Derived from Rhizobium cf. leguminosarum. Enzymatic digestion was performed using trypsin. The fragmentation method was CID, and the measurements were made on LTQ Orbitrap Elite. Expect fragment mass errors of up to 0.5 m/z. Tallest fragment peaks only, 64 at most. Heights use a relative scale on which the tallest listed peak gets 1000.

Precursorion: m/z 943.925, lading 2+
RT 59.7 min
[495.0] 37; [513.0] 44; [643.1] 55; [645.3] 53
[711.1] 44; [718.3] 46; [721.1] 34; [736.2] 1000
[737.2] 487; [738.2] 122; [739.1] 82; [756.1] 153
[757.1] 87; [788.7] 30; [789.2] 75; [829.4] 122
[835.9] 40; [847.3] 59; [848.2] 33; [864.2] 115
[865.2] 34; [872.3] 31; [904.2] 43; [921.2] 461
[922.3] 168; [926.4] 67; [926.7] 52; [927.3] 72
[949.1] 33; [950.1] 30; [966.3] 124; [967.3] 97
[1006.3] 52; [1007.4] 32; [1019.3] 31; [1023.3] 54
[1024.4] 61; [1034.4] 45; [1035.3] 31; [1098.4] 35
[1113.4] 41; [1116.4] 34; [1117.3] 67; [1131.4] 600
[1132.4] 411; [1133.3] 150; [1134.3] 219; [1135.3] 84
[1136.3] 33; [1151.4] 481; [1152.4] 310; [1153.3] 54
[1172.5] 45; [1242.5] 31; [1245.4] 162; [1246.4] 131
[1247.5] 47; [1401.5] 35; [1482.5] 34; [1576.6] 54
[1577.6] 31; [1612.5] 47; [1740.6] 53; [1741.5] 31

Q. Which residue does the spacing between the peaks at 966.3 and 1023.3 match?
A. The gap equals 57.0 and corresponds to glycine (G), which has a residue mass of 57.0.

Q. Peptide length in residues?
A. Peptide length = 16 residues.

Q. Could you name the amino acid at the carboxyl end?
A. That is lysine (K).

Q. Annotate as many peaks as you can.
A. 736.2 [y6], 864.2 [y7 +Q], 921.2 [y8 +G], 1034.4 [y9 +I], 1131.4 [y10 +P], 1245.4 [y11 +N], 1576.6 [y14 +SDE], 788.7 [y14++], 513.0 [b4], 756.1 [b6 +EN], 966.3 [b8 +PI], 1023.3 [b9 +G], 1151.4 [b10 +Q], 1482.5 [b13 +PSF], 1740.6 [b15 +EE], 718.3 [y6-H2O], 904.2 [y8-NH3], 1113.4 [y10-H2O], 495.0 [b4-H2O], 1006.3 [b9-NH3], 1134.3 [b10-NH3], 737.2 [y6 iso1], 757.1 [b6 iso1], 865.2 [y7 iso1], 922.3 [y8 iso1], 967.3 [b8 iso1], 1007.4 [b9-NH3 iso1], 1035.3 [y9 iso1], 1132.4 [y10 iso1], 1135.3 [b10-NH3 iso1], 1152.4 [b10 iso1], 1246.4 [y11 iso1], 1577.6 [y14 iso1], 1741.5 [b15 iso1]

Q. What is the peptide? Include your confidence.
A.
1) FYSDENPIGQPSFEEK 0.99